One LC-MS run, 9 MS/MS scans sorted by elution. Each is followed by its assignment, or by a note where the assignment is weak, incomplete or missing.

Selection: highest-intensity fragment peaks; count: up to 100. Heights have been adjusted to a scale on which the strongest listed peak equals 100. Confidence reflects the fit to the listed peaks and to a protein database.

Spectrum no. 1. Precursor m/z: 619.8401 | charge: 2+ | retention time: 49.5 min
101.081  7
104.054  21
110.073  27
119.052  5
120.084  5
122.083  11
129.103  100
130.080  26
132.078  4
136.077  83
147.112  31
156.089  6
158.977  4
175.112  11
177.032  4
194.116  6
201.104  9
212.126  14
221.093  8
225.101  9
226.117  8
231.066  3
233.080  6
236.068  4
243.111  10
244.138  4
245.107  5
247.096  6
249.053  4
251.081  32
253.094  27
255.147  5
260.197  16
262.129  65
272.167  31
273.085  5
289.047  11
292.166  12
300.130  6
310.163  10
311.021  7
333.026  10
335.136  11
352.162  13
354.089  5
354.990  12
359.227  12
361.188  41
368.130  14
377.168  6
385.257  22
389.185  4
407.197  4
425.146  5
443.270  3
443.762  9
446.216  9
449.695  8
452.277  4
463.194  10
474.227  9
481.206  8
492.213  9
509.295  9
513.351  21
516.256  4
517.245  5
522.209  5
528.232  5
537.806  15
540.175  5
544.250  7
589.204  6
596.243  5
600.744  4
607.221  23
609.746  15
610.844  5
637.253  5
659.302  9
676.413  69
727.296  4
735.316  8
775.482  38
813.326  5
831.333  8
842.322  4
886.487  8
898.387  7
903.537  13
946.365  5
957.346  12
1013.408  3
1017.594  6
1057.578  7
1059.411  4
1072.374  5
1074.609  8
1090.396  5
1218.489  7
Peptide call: YGNQVYKLPR picked at isotope +1
Chance of being right: 0.99
Other candidates: n/a
Calculated mass: 1236.6615 Da | Intensity explained: 28% | Protein: Adenosylhomocysteinase (GSPATT00004317001, A0BCF6)
Assignments:
136.077  Imm-Y
676.413  y5
775.482  y6
385.257  y3
513.351  y4
537.806  y9(2+)
903.537  y7
335.136  b3
463.194  b4
509.295  y8(2+)
443.762  y7-17(2+)
1074.609  y9
221.093  b2
1057.578  y9-17
544.250  b5-18
1017.594  y8
300.130  int(GNQ)
255.147  y2-17
452.277  y7(2+)

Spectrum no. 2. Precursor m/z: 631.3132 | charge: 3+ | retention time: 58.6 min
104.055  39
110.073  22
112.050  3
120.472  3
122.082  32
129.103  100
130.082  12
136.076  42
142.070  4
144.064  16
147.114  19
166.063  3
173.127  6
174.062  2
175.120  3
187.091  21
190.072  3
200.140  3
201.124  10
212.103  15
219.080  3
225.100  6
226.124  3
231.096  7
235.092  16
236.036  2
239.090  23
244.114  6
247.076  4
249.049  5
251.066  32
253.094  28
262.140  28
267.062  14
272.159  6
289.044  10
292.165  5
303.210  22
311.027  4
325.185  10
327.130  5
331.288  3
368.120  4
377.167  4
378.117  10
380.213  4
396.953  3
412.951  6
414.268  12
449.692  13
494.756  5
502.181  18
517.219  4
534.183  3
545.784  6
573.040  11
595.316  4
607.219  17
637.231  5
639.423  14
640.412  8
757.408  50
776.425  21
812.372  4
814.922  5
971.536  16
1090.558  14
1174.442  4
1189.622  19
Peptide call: MMDPNIVGEKHYTVTR picked at isotope +1
Chance of being right: 0.65
Other candidates: none of these 0.35
Assignments:
757.408  y13(2+)
136.076  Imm-Y
104.055  Imm-M
110.073  Imm-H
1189.622  y10
235.092  a2
1090.558  y9
378.117  b3
325.185  int(PNI)
545.784  y9(2+)
327.130  int(DPN)
814.922  y14(2+)
595.316  y10(2+)
175.120  y1

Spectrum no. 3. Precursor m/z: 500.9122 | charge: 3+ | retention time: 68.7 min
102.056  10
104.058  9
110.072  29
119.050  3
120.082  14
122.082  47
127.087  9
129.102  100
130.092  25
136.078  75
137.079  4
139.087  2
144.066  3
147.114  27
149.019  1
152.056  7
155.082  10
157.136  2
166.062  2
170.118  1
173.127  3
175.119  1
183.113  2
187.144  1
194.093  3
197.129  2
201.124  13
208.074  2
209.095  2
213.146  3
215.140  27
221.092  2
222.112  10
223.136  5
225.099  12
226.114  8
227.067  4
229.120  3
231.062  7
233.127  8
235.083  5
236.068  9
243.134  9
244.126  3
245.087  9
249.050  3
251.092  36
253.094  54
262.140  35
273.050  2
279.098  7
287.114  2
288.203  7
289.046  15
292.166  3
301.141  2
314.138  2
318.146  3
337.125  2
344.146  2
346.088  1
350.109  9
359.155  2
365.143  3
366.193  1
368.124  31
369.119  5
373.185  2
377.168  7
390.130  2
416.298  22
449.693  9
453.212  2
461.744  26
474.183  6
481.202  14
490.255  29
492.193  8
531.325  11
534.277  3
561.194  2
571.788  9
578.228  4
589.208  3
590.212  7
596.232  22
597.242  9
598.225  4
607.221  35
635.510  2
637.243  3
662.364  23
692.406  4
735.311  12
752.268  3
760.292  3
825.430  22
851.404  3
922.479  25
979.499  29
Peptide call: LEDYGPYMDLRK picked at isotope +1
Chance of being right: 0.99
Other candidates: n/a
Calculated mass: 1498.7126 Da | Intensity explained: 40%
Assignments:
129.102  y1-18
136.078  Imm-Y
979.499  y8
490.255  y8(2+)
147.114  y1
215.140  a2
461.744  y7(2+)
922.479  y7
662.364  y5
825.430  y6
416.298  y3
531.325  y4
102.056  Imm-E
243.134  b2
571.788  y9(2+)
137.079  Imm-Y+i
318.146  int(YGP)

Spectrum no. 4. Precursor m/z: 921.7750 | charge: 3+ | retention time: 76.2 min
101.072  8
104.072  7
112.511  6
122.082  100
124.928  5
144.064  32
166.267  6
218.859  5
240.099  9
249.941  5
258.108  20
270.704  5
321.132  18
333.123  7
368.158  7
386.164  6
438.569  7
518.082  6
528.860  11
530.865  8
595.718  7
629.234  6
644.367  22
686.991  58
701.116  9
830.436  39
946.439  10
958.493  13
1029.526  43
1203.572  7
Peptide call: QEQAAQHVAEQQEQQAQGELDQLR picked at isotope +1
Chance of being right: 0.90
Other candidates: n/a
Calculated mass: 2761.3016 Da | Intensity explained: 36%
Assignments:
1029.526  y9
830.436  y7
644.367  y5
258.108  b2
958.493  y8
946.439  b9-17
240.099  b2-18
101.072  a1
368.158  b3-18
386.164  b3

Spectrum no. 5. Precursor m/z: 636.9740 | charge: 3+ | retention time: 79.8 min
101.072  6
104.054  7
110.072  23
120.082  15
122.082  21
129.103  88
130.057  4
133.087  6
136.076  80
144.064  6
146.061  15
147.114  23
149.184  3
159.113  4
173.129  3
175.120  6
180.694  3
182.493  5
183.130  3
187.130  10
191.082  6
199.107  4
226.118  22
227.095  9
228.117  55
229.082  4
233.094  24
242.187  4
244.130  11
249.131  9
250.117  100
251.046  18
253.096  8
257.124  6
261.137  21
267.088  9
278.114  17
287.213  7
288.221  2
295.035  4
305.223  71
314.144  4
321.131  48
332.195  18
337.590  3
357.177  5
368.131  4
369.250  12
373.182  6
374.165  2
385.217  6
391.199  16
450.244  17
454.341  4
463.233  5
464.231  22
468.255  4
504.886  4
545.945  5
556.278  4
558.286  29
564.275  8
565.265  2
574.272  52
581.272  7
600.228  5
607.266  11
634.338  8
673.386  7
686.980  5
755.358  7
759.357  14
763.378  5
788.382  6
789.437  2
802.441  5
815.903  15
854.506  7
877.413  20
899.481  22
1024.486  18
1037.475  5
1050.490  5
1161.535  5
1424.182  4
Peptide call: NYLNLEHFNAQTMANK picked at isotope +1
Chance of being right: 0.99
Other candidates: n/a
Calculated mass: 1906.8996 Da | Intensity explained: 43%
Assignments:
250.117  a2
129.103  y1-18
136.076  Imm-Y
110.072  Imm-H
147.114  y1
877.413  y8
1024.486  y9
332.195  y3
278.114  b2
391.199  b3
120.082  Imm-F
815.903  y14(2+)
759.357  y13(2+)
244.130  y2-17
564.275  y5
104.054  Imm-M
581.272  y10(2+)
101.072  Imm-Q
373.182  b3-18
1161.535  y10
763.378  y7
463.233  y4
357.177  int(NLE)
314.144  int(NAQ)
374.165  b3-17

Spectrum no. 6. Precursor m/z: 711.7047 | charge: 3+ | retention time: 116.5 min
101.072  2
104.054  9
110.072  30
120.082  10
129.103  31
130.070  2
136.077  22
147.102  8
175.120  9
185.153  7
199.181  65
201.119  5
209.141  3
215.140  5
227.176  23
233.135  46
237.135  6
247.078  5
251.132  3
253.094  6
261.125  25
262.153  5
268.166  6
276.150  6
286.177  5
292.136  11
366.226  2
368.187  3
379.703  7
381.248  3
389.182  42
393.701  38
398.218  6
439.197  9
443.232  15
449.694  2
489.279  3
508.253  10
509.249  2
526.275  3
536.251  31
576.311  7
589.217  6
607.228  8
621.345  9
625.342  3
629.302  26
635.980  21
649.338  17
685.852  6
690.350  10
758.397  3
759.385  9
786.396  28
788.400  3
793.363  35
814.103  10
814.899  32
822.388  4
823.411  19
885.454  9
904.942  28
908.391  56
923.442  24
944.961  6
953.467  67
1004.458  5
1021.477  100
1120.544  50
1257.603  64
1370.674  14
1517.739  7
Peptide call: ILPYQFIHVLDCNSNVTR picked at isotope +1
Chance of being right: 0.99
Other candidates: n/a
Calculated mass: 2131.0884 Da | Intensity explained: 73% | Protein: Major vault protein (GSPATT00028751001, A0BGP9)
Assignments:
1021.477  y9
953.467  y16(2+)
199.181  a2
1257.603  y11
908.391  y8
1120.544  y10
389.182  int(PYQ)
793.363  y7
814.899  y14-17(2+)
536.251  int(PYQF)
110.072  Imm-H
904.942  y15(2+)
786.396  int(PYQFIH)
629.302  y11(2+)
261.125  int(PY)
227.176  b2
136.077  Imm-Y
635.980  y16(3+)
823.411  y14(2+)
649.338  int(PYQFI)
1370.674  y12
690.350  y6
120.082  Imm-F
759.385  y13(2+)
175.120  y1
439.197  int(YQF)
576.311  y5
237.135  int(HV)
398.218  int(FIH)
944.961  y16-17(2+)
685.852  y12(2+)
1004.458  y9-17
489.279  y4
209.141  int(HV-28)
526.275  int(QFIH)
101.072  Imm-Q

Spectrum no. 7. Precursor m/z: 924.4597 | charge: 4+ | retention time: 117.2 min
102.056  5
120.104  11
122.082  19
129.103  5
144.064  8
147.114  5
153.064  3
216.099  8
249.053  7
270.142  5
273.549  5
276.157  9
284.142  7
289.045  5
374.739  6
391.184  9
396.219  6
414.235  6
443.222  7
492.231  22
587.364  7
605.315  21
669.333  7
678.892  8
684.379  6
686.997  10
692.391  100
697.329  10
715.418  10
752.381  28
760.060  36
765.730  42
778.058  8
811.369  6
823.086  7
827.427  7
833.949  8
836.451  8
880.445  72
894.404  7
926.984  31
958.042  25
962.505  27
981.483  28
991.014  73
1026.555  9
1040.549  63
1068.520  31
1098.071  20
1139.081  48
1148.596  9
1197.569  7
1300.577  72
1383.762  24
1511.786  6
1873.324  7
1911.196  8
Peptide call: IRVFAQKDPSQIPWGEAGVN[Deamidated]TVCESTGAFLTDEK
Chance of being right: 0.65
Other candidates: IRVFAQKDPSQIPWGEAGVNTVCESTGAFLTDEK picked at isotope +1 0.25
The extra dalton could be deamidation or an isotope peak.
Protein: Glyceraldehyde-3-phosphate dehydrogenase (GSPATT00013616001, A0D552)
Assignments for the leading candidate:
692.391  b12(2+)
991.014  b18(2+)
880.445  y8
1300.577  y12
1040.549  b19(2+)
1068.520  y10
926.984  b16(2+)
752.381  y6
981.483  y9
962.505  b17(2+)
1383.762  b12
492.231  y4
605.315  y5
1098.071  b20(2+)
715.418  b6
1148.596  b21(2+)
391.184  y3
276.157  y2
216.099  int(SQ)
833.949  b14(2+)
1197.569  y11
443.222  int(AQKD)
587.364  b5
102.056  Imm-E
147.114  y1
129.103  y1-18

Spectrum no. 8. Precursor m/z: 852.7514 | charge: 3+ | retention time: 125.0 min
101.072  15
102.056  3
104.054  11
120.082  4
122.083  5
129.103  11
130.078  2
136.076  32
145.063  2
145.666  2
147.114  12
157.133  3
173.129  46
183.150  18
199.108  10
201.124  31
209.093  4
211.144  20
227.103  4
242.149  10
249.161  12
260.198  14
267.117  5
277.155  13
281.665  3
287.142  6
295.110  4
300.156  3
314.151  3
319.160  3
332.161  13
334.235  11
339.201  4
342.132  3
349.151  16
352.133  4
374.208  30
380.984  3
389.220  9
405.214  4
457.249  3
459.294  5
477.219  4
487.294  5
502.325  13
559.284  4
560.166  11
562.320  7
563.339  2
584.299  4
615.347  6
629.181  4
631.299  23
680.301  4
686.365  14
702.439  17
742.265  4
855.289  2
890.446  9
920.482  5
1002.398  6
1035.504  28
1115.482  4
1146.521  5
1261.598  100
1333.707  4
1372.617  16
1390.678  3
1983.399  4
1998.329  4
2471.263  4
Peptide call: SIMYGQPIYIQPEDCDSLLEIK picked at isotope +1
Chance of being right: 0.99
Other candidates: n/a
Calculated mass: 2554.2335 Da | Intensity explained: 82% | Protein: KOW domain-containing protein (GSPATT00023145001, A0E3V5)
Assignments:
1261.598  y11
173.129  a2
136.076  Imm-Y
201.124  b2
374.208  int(PIY)
1035.504  y9
631.299  y11(2+)
211.144  int(PI)
183.150  int(PI-28)
702.439  y6
1372.617  y12-17
349.151  int(YGQ)
101.072  Imm-Q
260.198  y2
332.161  b3
502.325  y4
277.155  int(IY)
249.161  int(IY-28)
147.114  y1
560.166  int(PEDCD)
104.054  Imm-M
129.103  y1-18
242.149  int(IQ)
199.108  int(PE-28)
890.446  b8
615.347  int(PIYIQ)
267.117  int(MY-28)
920.482  y8
487.294  int(PIYI)
1146.521  y10-18
405.214  int(YIQ)
295.110  int(MY)
680.301  b6
227.103  int(PE)
339.201  int(QPI)
209.093  int(PE-18)
477.219  b4-18
352.133  int(MYG)
342.132  int(PED)
102.056  Imm-E
314.151  b3-18

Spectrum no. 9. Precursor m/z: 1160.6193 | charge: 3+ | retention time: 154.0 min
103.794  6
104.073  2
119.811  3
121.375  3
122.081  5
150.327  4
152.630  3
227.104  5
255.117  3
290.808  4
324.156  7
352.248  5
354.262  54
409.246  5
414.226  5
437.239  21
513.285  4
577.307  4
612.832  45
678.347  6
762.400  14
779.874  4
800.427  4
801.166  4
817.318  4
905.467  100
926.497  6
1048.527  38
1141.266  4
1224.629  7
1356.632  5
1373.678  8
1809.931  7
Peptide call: LANDTNLALVQAM[Oxidation]ALLPPEIPIDPEYAAQIEK picked at isotope +2
Chance of being right: 0.60
Other candidates: none of these 0.40
Assignments:
905.467  y16(2+)
1048.527  y9
437.239  int(LPPE)
1373.678  y12
1809.931  y16
324.156  int(PPE)
926.497  b9
678.347  y12-18(2+)
227.104  int(PE)

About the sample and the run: The sample was sourced from Paramecium tetraurelia. Experimental condition: material: whole-cell extract; time: beginning of sexual cycle (meiosis); medium: WGP medium, then starved; extract: anti-FLAG immunoprecipitate. Cleaved with trypsin. Acquisition instrument: Q Exactive.